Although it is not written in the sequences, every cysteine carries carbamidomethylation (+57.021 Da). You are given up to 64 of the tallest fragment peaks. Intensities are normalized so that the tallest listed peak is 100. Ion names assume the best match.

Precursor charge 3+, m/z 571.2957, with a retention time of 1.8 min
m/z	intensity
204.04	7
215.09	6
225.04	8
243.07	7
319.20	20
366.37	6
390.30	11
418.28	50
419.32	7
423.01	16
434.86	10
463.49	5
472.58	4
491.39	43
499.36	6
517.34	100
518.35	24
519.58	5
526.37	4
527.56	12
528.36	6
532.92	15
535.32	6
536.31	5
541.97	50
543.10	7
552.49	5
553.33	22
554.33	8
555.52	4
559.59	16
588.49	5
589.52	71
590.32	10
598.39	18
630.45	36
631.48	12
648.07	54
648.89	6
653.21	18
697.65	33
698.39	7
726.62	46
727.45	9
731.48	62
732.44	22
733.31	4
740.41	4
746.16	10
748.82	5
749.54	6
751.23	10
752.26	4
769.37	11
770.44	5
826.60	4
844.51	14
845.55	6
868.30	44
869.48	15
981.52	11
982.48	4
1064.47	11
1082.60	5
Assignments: y2 204.04 | y3 319.20 | y4 418.28 | y5 517.34 | y6 630.45 | y7 731.48 | y7²⁺ 366.37 | y8 844.51 | y8²⁺ 423.01 | y9²⁺ 472.58 | b2 243.07 | b3 390.30 | b4 553.33 | b6 769.37 | b7 868.30 | b7²⁺ 434.86 | b8 981.52 | b8²⁺ 491.39 | b9 1082.60 | b9²⁺ 541.97 | b10²⁺ 598.39 | b11²⁺ 648.07 | b12²⁺ 697.65 | y5-H2O 499.36 | y13-H2O²⁺ 726.62 | b2-H2O 225.04 | b4-H2O 535.32 | b9-H2O²⁺ 532.92 | b10-H2O²⁺ 589.52 | b13-H2O²⁺ 746.16 | a2 215.09 | y4 isotope 419.32 | y5 isotope 518.35 | b4 isotope 554.33 | y6 isotope 631.48 | y7 isotope 732.44 | b6 isotope 770.44 | y8 isotope 845.55 | b7 isotope 869.48 | b8 isotope 982.48
Potential peptides:
1) [Acetyl]-AEFYSEVLTLVVDGK, uncertain
2) [Acetyl]-AEFYSEVLTIVVDGK, outside chance
Leucine and isoleucine cannot be told apart here.
Measured neutral mass: 1710.865 Da

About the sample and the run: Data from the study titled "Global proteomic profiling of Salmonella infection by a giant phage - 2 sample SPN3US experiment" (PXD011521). Digestion of the proteins employed trypsin. Acquisition was done on LTQ Orbitrap Velos. MS2 resolution: low (0.5 m/z tolerance).